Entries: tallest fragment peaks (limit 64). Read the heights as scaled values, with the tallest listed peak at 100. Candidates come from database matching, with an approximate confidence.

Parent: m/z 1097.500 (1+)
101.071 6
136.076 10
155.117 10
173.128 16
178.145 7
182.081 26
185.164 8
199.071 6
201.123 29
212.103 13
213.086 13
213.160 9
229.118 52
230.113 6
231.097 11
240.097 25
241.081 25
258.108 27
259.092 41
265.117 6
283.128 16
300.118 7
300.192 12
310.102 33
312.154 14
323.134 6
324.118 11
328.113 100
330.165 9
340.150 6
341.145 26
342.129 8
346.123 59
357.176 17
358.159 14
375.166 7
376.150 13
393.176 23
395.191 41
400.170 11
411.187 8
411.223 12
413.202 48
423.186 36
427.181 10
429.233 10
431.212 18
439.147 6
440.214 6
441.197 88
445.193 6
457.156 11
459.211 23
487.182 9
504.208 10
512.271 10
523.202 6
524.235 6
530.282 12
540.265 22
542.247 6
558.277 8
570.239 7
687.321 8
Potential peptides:
* EESIVEQTY, probability 0.99
Mods: none | Molecular formula: C47H72N10O20 | Calculated monoisotopic mass: 1096.4924 Da | Share of listed intensity explained: 39% | Bond coverage: 7 of 8 | Observed mass: 1096.493 Da | Residues whose order the peaks leave open: none
Identified fragments: 441.197 b4-H2O, 346.123 b3, 259.092 b2, 182.081 y1, 393.176 y3-H2O, 459.211 b4, 540.265 b5-H2O, 431.212 a4, 357.176 VEQ internal, 283.128 y2, 312.154 ESI-H2O internal, 300.192 SIV internal, 530.282 a5, 231.097 a2, 136.076 immonium Y, 429.233 ESIV internal, 330.165 ESI internal, 687.321 b6, 558.277 b5, 411.187 y3, 101.071 immonium Q, 523.202 y4-NH3, 265.117 y2-H2O

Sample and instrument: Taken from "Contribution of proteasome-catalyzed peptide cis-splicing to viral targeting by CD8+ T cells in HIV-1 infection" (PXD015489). The sample comes from Homo sapiens. Sample conditions: strain: C8166; material: T cell line cells; treatment: HIV-1 IIIB infection; extract: HLA class I-bound peptides (W6/32 immunoprecipitation). The peptides under study were measured in the absence of a protease digestion step. Instrument of acquisition: Orbitrap Fusion Lumos.